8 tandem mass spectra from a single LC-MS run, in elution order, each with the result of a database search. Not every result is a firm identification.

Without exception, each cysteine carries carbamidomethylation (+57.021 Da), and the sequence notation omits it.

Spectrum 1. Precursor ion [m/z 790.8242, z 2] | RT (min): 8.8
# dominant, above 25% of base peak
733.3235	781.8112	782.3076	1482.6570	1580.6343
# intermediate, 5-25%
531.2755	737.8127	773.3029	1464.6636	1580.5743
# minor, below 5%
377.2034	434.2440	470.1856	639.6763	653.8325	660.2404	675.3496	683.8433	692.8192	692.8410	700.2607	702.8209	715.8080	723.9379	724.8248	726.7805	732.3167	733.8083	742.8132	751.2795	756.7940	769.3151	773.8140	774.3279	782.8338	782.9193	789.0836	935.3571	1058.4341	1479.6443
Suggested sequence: QRS(ph)ATTTGS(ph)PGTEK 55%; or QRS(ph)ATTT(ph)GSPGTEK 5%; or QRSAT(ph)TTGS(ph)PGTEK 5%; or QRS(ph)ATT(ph)TGSPGTEK 5%
The peaks do not settle the modification site.
Precursor neutral mass: 1579.634 Da
Fragment matches (best match): y3 = 377.2034 | y9-H2O++ = 470.1856 | y5 = 531.2755 | y13++ = 726.7805 | precursor-H2O++ = 781.8112 | precursor-NH3++ = 782.3076 | y10 = 1058.4341 | precursor = 1580.6343

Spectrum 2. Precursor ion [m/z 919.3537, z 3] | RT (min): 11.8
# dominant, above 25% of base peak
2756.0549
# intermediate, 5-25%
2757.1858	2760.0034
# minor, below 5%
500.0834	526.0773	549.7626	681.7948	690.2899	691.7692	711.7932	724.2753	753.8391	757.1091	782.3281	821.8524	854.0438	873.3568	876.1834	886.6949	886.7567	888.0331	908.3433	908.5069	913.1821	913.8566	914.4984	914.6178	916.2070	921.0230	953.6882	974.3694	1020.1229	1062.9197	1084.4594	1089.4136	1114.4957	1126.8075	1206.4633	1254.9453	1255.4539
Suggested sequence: AQDGENEKNS(ph)EKEQDSEVS(ph)EDTK 30%; or AQDGENEKNS(ph)EKEQDS(ph)EVSEDTK 25%
The peaks do not settle the modification site.
Precursor neutral mass: 2755.039 Da
Fragment matches (best match): precursor-H3PO4+++ = 886.6949 | y8 = 974.3694 | y9 = 1089.4136 | b21++ = 1254.9453 | b21++ iso1 = 1255.4539 | precursor = 2756.0549

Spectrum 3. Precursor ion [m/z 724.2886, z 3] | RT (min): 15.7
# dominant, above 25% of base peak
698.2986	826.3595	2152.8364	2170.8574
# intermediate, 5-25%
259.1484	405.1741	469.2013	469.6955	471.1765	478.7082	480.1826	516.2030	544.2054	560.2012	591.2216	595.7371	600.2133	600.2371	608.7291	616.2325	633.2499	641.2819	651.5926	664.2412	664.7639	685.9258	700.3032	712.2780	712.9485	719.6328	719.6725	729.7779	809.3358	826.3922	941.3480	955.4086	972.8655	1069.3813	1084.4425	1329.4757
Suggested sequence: QVTRDY(ph)DEEEQGYDSEK 85%
Protein's organism: Homo sapiens
Precursor neutral mass: 2169.844 Da
Fragment matches: y7-NH3++ = 405.1741 | y8-H2O++ = 469.2013 | y8-NH3++ = 469.6955 | b7-NH3++ = 471.1765 | b8++ = 544.2054 | b9-NH3++ = 600.2133 | b9++ = 608.7291 | y5 = 641.2819 | b10-H2O++ = 664.2412 | y11++ = 664.7639 | y6 = 698.2986 | y7-NH3 = 809.3358 | y7 = 826.3595 | b7-NH3 = 941.3480 | y8 = 955.4086 | b8-H2O = 1069.3813 | y9 = 1084.4425 | precursor = 2170.8574

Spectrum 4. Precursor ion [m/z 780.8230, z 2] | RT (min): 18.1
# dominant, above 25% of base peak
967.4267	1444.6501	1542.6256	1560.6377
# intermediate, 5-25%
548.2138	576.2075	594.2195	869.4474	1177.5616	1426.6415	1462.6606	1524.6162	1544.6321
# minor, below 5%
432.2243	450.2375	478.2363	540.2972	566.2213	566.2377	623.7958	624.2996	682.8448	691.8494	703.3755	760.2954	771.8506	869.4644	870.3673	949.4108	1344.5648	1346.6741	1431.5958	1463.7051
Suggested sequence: ESS(ph)PIPS(ph)PTSDRK 98%
Protein's organism: Homo sapiens
Precursor neutral mass: 1559.631 Da
Fragment matches: y10-H3PO4++ = 540.2972 | a5 = 566.2213 | b5-H2O = 576.2075 | b5 = 594.2195 | y11-H3PO4++ = 623.7958 | y11-H3PO4++ iso1 = 624.2996 | y6 = 703.3755 | b7-H3PO4 = 760.2954 | y8-H3PO4 = 869.4474 | y7 = 870.3673 | y8-H2O = 949.4108 | y8 = 967.4267 | y10 = 1177.5616 | y11 = 1344.5648 | y12 = 1431.5958 | precursor = 1560.6377

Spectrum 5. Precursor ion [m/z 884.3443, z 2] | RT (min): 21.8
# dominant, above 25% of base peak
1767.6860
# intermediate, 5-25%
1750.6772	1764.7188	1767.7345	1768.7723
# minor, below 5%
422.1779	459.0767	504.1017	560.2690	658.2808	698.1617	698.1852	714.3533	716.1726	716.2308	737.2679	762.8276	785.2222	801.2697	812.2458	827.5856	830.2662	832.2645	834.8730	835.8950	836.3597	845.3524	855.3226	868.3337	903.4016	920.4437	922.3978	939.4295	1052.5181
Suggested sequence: Y(ph)Y(ph)QTIGNHASYYK 75%; or Y(ph)YQT(ph)IGNHASYYK 5%; or YY(ph)QT(ph)IGNHASYYK 5%
The peaks do not settle the modification site.
Protein's organism: Homo sapiens
Precursor neutral mass: 1766.674 Da
Fragment matches (best match): a2 = 459.0767 | y4 = 560.2690 | b4-H2O = 698.1617 | b4 = 716.1726 | y12++ = 762.8276 | y8-NH3 = 922.3978 | y8 = 939.4295 | y9 = 1052.5181 | precursor = 1767.6860

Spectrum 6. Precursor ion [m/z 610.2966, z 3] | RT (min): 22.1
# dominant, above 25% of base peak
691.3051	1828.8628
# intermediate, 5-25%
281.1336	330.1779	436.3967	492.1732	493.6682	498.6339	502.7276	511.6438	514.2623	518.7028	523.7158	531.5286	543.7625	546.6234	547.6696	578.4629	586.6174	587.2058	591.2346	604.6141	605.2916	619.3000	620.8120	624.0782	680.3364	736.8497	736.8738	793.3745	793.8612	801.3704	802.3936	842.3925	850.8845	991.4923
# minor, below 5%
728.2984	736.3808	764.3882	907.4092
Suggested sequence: AGVENGKPTHFTVY(ph)TK 80%
Precursor neutral mass: 1827.868 Da
Fragment matches: y15+++ = 586.6174 | precursor-NH3+++ = 604.6141 | y5 = 691.3051 | y12++ = 736.8497 | y13++ = 801.3704 | y14-NH3++ = 842.3925 | b10 = 991.4923 | precursor = 1828.8628

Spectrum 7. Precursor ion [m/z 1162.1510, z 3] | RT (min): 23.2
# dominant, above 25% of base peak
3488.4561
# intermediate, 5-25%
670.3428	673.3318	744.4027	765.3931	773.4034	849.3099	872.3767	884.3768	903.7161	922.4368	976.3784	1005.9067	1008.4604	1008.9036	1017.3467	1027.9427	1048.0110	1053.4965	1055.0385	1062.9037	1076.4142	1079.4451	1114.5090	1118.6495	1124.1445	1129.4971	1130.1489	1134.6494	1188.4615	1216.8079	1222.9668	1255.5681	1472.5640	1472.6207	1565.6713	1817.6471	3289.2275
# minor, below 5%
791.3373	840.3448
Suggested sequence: no peptide assigned
Precursor neutral mass: 3483.431 Da

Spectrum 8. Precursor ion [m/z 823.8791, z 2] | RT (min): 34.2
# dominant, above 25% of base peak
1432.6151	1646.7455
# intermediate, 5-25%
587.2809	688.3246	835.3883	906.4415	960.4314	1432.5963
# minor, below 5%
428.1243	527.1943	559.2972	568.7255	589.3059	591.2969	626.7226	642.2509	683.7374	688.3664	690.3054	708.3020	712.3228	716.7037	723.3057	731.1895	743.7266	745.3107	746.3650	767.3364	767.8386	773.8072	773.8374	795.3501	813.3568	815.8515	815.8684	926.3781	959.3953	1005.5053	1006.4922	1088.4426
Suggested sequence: ITPSY(ph)VAFTPEGER 98%
Protein's organism: Homo sapiens
Precursor neutral mass: 1645.744 Da
Fragment matches: int. PSY(ph) = 428.1243 | int. PSY(ph)V = 527.1943 | y5 = 587.2809 | b5 = 642.2509 | y6 = 688.3246 | y12-NH3++ = 708.3020 | b6-H2O = 723.3057 | y13++ = 767.3364 | y13++ iso1 = 767.8386 | y7 = 835.3883 | y8 = 906.4415 | y9 = 1005.5053 | y12 = 1432.6151 | precursor = 1646.7455

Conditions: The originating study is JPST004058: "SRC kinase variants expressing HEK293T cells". Derived from Homo sapiens. Experimental condition: strain: HEK293T; material: cell lysate; extract: TiO2 phosphopeptide enrichment. The sample was digested using trypsin.